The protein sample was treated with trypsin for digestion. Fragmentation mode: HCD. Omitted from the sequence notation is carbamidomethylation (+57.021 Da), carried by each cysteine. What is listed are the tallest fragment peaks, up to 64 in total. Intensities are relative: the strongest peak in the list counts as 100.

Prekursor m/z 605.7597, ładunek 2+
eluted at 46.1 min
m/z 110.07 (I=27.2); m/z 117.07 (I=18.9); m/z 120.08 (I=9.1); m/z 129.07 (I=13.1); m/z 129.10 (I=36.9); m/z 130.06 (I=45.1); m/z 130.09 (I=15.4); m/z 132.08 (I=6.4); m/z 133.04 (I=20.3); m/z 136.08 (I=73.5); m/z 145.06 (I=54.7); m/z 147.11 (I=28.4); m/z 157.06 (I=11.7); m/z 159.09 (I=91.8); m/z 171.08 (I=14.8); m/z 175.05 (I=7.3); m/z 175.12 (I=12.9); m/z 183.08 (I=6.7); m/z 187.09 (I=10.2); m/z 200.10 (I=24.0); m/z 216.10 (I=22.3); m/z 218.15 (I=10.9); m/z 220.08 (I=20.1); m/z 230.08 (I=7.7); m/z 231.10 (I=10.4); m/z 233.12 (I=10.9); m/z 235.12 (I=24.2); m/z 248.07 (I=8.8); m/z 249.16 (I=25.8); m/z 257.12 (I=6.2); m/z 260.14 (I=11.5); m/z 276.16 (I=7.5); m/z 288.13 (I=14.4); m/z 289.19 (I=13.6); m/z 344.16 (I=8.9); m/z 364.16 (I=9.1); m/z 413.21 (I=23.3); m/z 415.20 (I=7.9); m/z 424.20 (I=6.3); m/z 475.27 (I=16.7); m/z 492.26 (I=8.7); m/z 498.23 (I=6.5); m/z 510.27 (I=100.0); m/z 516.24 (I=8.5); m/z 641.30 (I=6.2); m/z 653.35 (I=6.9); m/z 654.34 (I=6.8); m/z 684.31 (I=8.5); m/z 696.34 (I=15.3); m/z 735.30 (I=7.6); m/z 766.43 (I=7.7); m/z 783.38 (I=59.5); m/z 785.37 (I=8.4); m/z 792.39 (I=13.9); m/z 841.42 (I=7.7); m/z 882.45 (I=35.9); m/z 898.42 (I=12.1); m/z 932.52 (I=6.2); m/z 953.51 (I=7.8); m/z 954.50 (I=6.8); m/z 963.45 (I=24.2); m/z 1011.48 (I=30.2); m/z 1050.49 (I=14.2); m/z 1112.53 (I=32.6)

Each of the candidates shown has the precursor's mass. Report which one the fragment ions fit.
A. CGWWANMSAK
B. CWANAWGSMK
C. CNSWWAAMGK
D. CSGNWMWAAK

Choice D, CSGNWMWAAK.

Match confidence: high
Ion assignments:
* 129.10 = y1-H2O
* 130.09 = y1-NH3
* 133.04 = a1
* 147.11 = y1
* 159.09 = immonium W
* 218.15 = y2
* 220.08 = a2
* 248.07 = b2
* 289.19 = y3
* 475.27 = y4
* 792.39 = y6
* 963.45 = y8
* 1050.49 = y9